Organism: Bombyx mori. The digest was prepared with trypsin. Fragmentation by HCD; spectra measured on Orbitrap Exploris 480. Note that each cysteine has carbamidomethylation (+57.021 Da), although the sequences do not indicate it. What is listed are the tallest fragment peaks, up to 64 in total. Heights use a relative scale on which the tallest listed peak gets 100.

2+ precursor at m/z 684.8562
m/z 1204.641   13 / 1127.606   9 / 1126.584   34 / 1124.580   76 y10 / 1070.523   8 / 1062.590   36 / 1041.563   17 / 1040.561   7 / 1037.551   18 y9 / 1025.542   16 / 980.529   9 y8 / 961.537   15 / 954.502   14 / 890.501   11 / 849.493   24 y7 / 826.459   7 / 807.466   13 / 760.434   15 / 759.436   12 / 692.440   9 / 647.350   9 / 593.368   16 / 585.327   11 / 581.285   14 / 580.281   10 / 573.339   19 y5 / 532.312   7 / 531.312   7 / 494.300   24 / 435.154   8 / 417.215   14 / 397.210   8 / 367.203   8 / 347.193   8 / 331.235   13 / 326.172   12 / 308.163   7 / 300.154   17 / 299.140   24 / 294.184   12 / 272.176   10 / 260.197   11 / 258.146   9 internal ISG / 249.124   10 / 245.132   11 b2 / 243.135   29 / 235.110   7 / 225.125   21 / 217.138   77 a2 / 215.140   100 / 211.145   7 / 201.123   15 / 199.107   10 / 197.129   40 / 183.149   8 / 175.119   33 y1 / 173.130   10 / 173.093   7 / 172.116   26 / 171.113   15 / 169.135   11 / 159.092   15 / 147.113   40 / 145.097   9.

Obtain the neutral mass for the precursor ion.
Computed: 1367.698 Da. Method: (m/z − 1.00728) × 2.

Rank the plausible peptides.
MISGMYLGELVR
Confidence: 99%

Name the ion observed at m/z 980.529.
Peak m/z 980.529 -> y8: the last 8 residues (MYLGELVR), charge 1+.

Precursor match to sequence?
By calculation the m/z is 684.8543, which means an error of +2.7 ppm.

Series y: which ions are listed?
y1, y5, y7, y8, y9 and y10.

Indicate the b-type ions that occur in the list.
b2.